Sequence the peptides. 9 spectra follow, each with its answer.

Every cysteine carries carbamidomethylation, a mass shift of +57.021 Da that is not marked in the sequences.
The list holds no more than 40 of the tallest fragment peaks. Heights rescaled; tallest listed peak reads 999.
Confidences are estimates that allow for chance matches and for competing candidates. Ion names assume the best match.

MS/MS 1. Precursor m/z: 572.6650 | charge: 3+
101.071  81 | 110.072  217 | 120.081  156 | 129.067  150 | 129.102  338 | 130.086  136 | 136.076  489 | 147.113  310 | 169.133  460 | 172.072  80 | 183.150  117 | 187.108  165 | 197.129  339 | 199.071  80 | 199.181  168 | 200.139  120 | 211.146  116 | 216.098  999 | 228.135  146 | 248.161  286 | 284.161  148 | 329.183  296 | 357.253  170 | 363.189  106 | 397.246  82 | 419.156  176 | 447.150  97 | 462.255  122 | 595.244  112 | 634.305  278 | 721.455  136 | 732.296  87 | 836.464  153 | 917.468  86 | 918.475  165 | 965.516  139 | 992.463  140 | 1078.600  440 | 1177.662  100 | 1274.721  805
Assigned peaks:
147.113	y1
357.253	y3
721.455	y6
836.464	y7
965.516	y8
1078.600	y9
1177.662	y10
1274.721	y11
216.098	b2
329.183	b3
129.102	y1-H2O
130.086	y1-NH3
199.071	b2-NH3
169.133	int(PV-CO)
183.150	int(IP-CO)
197.129	int(PV)
200.139	int(NI-CO)
211.146	int(IP)
228.135	int(NI)
462.255	int(ARHP)
110.072	imm. H
Likeliest peptide: TNIIPVLEDARHPLK
Confidence: 99%
Modifications: none
Calculated mass: 1714.9730 Da

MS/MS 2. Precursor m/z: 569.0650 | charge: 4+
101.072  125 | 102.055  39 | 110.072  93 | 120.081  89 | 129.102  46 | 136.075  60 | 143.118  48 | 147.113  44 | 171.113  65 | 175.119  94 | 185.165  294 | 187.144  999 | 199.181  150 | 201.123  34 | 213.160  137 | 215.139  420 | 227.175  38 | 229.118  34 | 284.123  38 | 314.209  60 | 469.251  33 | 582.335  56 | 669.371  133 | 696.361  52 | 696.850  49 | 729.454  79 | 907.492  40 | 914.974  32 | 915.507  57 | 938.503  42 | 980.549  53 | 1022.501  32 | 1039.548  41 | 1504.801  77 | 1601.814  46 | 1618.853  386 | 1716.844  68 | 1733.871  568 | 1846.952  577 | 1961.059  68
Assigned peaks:
175.119	y1
469.251	y3
582.335	y4
669.371	y5
907.492	y7
1022.501	y8
696.361	y11^2
1504.801	y12
1618.853	y13
1733.871	y14
1846.952	y15
215.139	b2
314.209	b3
1601.814	y13-NH3
1716.844	y14-NH3
914.974	y15-H2O^2
187.144	a2
185.165	int(LV-CO)
199.181	int(LL-CO)
201.123	int(SL)
213.160	int(LV)
227.175	int(LL)
229.118	int(LD)
110.072	imm. H
120.081	imm. F
Likeliest peptide: TLVLLDNLNVRDTHSLFFR
Confidence: 99%
Modifications: none
Calculated mass: 2272.2328 Da

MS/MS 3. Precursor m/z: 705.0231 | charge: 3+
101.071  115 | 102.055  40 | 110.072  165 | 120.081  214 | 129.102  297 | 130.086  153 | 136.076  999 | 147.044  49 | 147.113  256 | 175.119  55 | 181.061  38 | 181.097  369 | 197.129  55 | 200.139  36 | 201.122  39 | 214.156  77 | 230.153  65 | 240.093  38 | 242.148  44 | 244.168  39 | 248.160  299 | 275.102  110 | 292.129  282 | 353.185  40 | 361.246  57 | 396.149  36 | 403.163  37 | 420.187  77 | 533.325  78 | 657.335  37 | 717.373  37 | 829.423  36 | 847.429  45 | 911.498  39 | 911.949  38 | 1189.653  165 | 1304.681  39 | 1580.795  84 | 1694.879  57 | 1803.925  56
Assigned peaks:
147.113	y1
248.160	y2
361.246	y3
533.325	y5
1189.653	y11
1304.681	y12
1580.795	y14
292.129	b2
420.187	b3
129.102	y1-H2O
130.086	y1-NH3
230.153	y2-H2O
1803.925	y16-H2O
275.102	b2-NH3
403.163	b3-NH3
214.156	int(QL-CO)
242.148	int(QL)
101.071	imm. Q
102.055	imm. E
120.081	imm. F
136.076	imm. Y
Likeliest peptide: YQQLFEDIRGQSDTAITK
Confidence: 99%
Modifications: none
Calculated mass: 2112.0487 Da

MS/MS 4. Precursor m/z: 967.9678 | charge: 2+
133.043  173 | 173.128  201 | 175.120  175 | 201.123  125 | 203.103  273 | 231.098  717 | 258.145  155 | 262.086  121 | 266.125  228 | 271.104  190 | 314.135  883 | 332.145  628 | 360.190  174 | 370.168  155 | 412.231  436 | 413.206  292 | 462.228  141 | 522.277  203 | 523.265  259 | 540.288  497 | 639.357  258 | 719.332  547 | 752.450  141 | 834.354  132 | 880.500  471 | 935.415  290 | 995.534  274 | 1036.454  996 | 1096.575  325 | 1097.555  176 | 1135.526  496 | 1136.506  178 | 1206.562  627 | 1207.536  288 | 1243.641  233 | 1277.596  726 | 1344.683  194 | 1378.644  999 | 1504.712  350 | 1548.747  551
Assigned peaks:
412.231	y3
540.288	y4
639.357	y5
752.450	y6
880.500	y8
995.534	y9
1096.575	y10
1243.641	y11
1344.683	y12
1504.712	y13
231.098	b2
332.145	b3
258.145	y2-NH3
522.277	y4-H2O
523.265	y4-NH3
314.135	b3-H2O
413.206	b4-H2O
203.103	a2
173.128	int(TV-CO)
201.123	int(TV)
262.086	int(CT)
266.125	int(QH)
133.043	imm. C(cam)
Likeliest peptide: TETVCTFTDGALVQHQK
Confidence: 99%
Modifications: only the fixed ones
Calculated mass: 1933.9204 Da

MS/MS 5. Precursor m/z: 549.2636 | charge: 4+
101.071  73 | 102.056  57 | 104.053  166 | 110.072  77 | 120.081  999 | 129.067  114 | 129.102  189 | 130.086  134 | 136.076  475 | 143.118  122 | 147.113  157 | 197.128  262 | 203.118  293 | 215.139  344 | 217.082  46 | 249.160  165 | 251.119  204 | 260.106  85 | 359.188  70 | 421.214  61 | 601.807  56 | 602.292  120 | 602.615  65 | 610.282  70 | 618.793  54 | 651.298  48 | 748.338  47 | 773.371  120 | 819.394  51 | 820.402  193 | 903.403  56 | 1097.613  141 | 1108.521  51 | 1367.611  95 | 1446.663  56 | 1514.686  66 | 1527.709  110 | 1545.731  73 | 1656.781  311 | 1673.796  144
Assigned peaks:
147.113	y1
601.807	y9^2
1446.663	y11
1545.731	y12
773.371	y12^2
1673.796	y13
602.292	y14^3
651.298	y15^3
129.102	y1-H2O
130.086	y1-NH3
421.214	y3-NH3
1527.709	y12-H2O
1656.781	y13-NH3
102.056	a1
215.139	a2
260.106	int(MQ)
101.071	imm. Q
104.053	imm. M
110.072	imm. H
120.081	imm. F
136.076	imm. Y
Likeliest peptide: EIFMQVEDERRHADQYK
Confidence: 90%
Modifications: none
Calculated mass: 2193.0273 Da

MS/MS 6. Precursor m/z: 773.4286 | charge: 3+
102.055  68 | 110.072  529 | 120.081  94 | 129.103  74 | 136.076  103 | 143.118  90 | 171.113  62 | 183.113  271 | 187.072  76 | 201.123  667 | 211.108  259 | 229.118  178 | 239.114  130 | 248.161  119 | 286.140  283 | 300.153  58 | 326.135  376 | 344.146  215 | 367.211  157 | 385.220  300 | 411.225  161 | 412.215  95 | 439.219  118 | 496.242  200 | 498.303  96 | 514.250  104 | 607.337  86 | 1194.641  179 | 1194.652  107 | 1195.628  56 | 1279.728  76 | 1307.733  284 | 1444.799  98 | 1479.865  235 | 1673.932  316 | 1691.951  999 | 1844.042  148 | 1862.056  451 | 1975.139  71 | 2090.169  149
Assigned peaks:
248.161	y2
385.220	y3
498.303	y4
1479.865	y13
1691.951	y15
1862.056	y17
1975.139	y18
2090.169	y19
229.118	b2
344.146	b3
514.250	b5
129.103	y1-H2O
367.211	y3-H2O
1673.932	y15-H2O
1844.042	y17-H2O
211.108	b2-H2O
326.135	b3-H2O
439.219	b4-H2O
496.242	b5-H2O
102.055	a1
201.123	a2
143.118	int(IG-CO)
171.113	int(IG)
187.072	int(DA)
239.114	int(HT)
286.140	int(DIG)
110.072	imm. H
Likeliest peptide: EVDIGIPDATGRLEILQIHTK
Confidence: 90%
Modifications: none
Calculated mass: 2317.2642 Da

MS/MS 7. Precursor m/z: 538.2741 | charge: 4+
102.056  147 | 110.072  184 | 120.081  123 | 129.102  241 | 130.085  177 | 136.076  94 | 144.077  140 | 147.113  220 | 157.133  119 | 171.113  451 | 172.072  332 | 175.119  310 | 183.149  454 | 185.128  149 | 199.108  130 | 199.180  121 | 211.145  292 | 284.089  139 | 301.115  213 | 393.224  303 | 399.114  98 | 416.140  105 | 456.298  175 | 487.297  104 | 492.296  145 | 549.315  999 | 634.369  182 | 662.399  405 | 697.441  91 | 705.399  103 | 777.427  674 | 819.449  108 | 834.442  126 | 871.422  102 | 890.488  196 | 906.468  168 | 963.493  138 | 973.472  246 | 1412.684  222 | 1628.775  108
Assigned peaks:
147.113	y1
1412.684	y11
1628.775	y13
871.422	y14^2
199.108	b2
129.102	y1-H2O
130.085	y1-NH3
171.113	a2
102.056	imm. E
110.072	imm. H
136.076	imm. Y
Likeliest peptide: TPPLITDYREYHTDTTVK
Confidence: 90%
Modifications: none
Calculated mass: 2149.0691 Da

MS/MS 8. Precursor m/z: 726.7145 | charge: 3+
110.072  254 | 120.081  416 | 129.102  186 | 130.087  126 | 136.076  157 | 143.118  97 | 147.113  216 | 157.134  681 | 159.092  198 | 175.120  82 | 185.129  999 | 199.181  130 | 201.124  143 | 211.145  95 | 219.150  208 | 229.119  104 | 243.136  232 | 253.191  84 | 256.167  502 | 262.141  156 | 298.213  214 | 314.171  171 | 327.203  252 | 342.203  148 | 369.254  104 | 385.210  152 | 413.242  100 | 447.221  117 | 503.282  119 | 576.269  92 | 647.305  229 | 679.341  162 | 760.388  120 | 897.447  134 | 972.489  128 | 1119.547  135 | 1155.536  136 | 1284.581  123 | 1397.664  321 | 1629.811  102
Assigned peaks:
147.113	y1
262.141	y2
447.221	y4
576.269	y5
647.305	y6
760.388	y7
897.447	y8
1155.536	y10
1284.581	y11
1397.664	y12
185.129	b2
298.213	b3
369.254	b4
129.102	y1-H2O
130.087	y1-NH3
157.134	a2
201.124	int(EV-CO)
229.119	int(EV)
243.136	int(LE)
256.167	int(AIA)
314.171	int(ALE)
327.203	int(AIAA)
342.203	int(LEV)
385.210	int(AALE)
413.242	int(ALEV)
110.072	imm. H
Likeliest peptide: IAIAALEVLEEEHLAENADK
Confidence: 99%
Modifications: none
Calculated mass: 2177.1216 Da

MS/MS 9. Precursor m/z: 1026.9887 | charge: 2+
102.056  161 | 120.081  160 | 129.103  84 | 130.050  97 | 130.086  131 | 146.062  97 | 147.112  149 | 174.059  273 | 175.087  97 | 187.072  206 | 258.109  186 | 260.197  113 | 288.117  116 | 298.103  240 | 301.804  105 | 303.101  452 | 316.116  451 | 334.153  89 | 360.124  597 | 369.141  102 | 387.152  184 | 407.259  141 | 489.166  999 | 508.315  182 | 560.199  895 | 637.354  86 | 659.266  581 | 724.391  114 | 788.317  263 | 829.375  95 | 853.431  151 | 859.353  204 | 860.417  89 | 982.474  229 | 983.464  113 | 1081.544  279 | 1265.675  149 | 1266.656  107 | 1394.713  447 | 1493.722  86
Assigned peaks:
147.112	y1
260.197	y2
407.259	y3
508.315	y4
637.354	y5
724.391	y6
853.431	y7
982.474	y8
1081.544	y9
1265.675	y11
1394.713	y12
174.059	b1
303.101	b2
360.124	b3
489.166	b4
560.199	b5
659.266	b6
788.317	b7
859.353	b8
129.103	y1-H2O
130.086	y1-NH3
146.062	a1
187.072	int(EG)
258.109	int(GEA)
298.103	int(EGE-H2O)
316.116	int(EGE)
387.152	int(EGEA)
102.056	imm. E
120.081	imm. F
Likeliest peptide: [Acetyl]-MEGEAVEAIVEESETFIK
Confidence: 99%
Modifications: acetylation on the N-terminus
Calculated mass: 2051.9609 Da

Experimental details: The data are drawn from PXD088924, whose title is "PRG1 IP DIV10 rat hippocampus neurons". Source species: Rattus norvegicus. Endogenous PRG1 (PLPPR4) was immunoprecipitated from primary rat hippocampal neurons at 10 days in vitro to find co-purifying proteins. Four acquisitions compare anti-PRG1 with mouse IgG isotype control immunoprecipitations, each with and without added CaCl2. Cleaved with trypsin. Which instrument? Q Exactive HF-X. Fragment peaks have been charge-reduced to 1+ wherever their charge could be determined.